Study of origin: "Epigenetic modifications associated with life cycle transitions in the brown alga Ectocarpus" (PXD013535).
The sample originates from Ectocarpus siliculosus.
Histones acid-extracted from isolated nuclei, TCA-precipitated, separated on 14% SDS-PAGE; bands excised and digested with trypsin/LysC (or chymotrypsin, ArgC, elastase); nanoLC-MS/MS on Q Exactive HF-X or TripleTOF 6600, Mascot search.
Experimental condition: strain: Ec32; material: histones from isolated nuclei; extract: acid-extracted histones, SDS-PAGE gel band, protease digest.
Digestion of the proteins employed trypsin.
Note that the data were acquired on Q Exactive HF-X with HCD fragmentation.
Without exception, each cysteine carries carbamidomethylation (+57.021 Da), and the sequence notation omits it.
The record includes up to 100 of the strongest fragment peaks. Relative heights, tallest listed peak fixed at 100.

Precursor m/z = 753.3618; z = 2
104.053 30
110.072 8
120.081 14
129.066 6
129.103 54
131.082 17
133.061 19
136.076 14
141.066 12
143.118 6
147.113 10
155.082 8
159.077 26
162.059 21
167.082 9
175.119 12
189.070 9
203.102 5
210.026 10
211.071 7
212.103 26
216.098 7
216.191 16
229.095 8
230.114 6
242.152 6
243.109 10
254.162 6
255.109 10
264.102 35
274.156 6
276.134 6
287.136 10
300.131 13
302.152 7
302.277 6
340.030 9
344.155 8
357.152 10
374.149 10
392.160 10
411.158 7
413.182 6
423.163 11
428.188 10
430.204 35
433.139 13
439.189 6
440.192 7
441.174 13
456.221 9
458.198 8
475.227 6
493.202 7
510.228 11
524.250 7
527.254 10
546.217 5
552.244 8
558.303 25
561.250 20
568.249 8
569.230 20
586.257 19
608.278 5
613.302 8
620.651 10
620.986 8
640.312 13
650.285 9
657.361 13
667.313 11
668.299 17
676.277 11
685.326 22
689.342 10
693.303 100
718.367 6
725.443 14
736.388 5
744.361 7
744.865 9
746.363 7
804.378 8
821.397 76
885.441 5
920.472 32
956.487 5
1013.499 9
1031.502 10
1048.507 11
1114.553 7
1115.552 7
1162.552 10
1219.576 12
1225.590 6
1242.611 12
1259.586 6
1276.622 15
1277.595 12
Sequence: ASAGGNQVKPGFQMGG, probability 99%
PTMs: none
Elemental formula: C63H100N20O21S
Calculated mass: 1504.7093 Da
Bonds covered: 11 of 15
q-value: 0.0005
Organism: Ectocarpus siliculosus
Neutral mass: 1504.709 Da
Residues the ladder does not order: A1-S2, P10-F12
Identified fragments:
| m/z | ion |
|---|---|
| 104.053 | imm M |
| 120.081 | imm F |
| 129.066 | int. AG |
| 131.082 | a2 |
| 133.061 | y2 |
| 141.066 | b2-H2O |
| 155.082 | int. PG |
| 159.077 | b2 |
| 189.070 | int. MG |
| 212.103 | b3-H2O |
| 216.098 | int. SAG |
| 229.095 | int. GGN |
| 230.114 | b3 |
| 243.109 | int. NQ |
| 264.102 | y3 |
| 276.134 | int. FQ |
| 287.136 | b4 |
| 300.131 | int. GNQ |
| 302.152 | int. PGF |
| 344.155 | b5 |
| 357.152 | int. GGNQ |
| 374.149 | y4-H2O |
| 392.160 | y4 |
| 430.204 | a6 |
| 440.192 | b6-H2O |
| 441.174 | b6-NH3 |
| 458.198 | b6 |
| 561.250 | int. PGFQM |
| 568.249 | b7-H2O |
| 569.230 | b7-NH3 |
| 586.257 | b7 |
| 613.302 | b13-NH3²⁺ |
| 667.313 | b8-H2O |
| 668.299 | b8-NH3 |
| 676.277 | y7-NH3 |
| 685.326 | b8 |
| 693.303 | y7 |
| 744.361 | p-H2O²⁺ |
| 744.865 | p-H2O²⁺ 13C |
| 804.378 | y8-NH3 |
| 821.397 | y8 |
| 920.472 | y9 |
| 1031.502 | y10-NH3 |
| 1048.507 | y10 |
| 1114.553 | b12 |
| 1115.552 | b12 13C |
| 1162.552 | y11 |
| 1219.576 | y12 |
| 1225.590 | b13-NH3 |
| 1242.611 | b13 |
| 1259.586 | y13-NH3 |
| 1276.622 | y13 |